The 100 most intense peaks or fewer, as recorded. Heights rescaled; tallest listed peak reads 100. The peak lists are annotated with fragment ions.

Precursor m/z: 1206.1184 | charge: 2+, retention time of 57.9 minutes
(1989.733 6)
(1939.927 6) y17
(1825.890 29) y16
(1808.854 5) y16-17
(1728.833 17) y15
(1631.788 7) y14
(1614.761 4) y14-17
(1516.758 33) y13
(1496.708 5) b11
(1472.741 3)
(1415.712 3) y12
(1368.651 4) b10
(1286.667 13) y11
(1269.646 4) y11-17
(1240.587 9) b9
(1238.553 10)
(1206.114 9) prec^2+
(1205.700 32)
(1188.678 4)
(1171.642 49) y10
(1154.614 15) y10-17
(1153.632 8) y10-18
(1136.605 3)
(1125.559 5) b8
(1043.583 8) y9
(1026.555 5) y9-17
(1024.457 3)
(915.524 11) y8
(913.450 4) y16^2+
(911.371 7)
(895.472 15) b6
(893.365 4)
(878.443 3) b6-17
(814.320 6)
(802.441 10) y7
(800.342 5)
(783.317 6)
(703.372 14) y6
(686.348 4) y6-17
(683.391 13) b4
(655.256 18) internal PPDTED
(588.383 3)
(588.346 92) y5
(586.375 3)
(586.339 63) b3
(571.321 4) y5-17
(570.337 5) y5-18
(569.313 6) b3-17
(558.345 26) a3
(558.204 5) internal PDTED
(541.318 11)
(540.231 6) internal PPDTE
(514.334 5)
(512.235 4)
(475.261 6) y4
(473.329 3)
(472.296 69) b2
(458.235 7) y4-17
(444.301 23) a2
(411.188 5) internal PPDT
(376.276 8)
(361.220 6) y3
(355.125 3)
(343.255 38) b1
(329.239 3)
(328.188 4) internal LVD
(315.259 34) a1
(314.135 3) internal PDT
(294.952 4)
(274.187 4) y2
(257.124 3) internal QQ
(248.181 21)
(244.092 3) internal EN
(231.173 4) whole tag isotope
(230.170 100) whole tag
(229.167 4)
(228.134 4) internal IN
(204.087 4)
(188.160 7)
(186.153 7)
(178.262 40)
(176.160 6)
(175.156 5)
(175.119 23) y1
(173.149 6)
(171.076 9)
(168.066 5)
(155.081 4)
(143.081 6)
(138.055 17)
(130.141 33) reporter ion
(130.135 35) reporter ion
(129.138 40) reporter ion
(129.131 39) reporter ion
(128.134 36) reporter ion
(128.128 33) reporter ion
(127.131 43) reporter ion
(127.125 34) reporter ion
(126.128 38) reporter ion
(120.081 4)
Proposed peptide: [TMT6plex]-LENPPDTEDQQLVDINSVR
Posterior probability: 99%
Chemical formula: C99[13C]4H168N27[15N]O38; Precursor mass error: +1.8 ppm; Cleavages seen: 18 of 18

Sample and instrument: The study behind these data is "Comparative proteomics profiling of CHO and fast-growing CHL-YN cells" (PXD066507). The material is from Cricetulus griseus. The digestion used trypsin. Instrument: Orbitrap Fusion Lumos; fragmentation: HCD.